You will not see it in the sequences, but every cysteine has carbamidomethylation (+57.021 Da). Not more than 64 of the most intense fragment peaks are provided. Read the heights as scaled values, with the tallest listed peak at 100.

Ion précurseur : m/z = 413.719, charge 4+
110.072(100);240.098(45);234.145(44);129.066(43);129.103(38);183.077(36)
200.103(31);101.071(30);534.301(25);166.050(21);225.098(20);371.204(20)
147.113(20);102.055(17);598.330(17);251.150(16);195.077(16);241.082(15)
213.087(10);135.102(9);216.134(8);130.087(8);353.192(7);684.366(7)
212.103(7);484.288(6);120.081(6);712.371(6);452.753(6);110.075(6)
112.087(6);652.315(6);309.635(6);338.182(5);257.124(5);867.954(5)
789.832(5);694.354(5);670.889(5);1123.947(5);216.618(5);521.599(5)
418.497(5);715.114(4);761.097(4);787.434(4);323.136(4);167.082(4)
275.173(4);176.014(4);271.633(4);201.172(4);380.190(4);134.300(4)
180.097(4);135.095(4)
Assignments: 110.072 (imm H) | 234.145 (y2+) | 129.103 (y1-H2O+) | 183.077 (b2-NH3+) | 200.103 (b2+) | 101.071 (imm Q) | 534.301 (y9++) | 225.098 (internal HS) | 371.204 (y3+) | 147.113 (y1+) | 102.055 (imm E) | 598.330 (y10++) | 251.150 (internal LH) | 216.134 (y2-H2O+) | 130.087 (y1-NH3+) | 353.192 (y3-H2O+) | 684.366 (y6+) | 484.288 (y4+) | 112.087 (imm R-NH3) | 338.182 (internal LHS) | 257.124 (internal QQ) | 380.190 (internal ELH)
Assignment: AQEQQQRVAELHSK (near certain)
Modifications: none; Explained intensity: 62%; Bond coverage: 8 of 13; Measured neutral mass: 1650.847 Da

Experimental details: The biological material was derived from Mus musculus. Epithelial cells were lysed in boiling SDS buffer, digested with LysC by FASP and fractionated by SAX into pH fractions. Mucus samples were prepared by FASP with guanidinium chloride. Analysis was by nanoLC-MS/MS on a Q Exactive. Experimental condition: fraction: SAX fraction pH 11. Method used for fragmentation: HCD.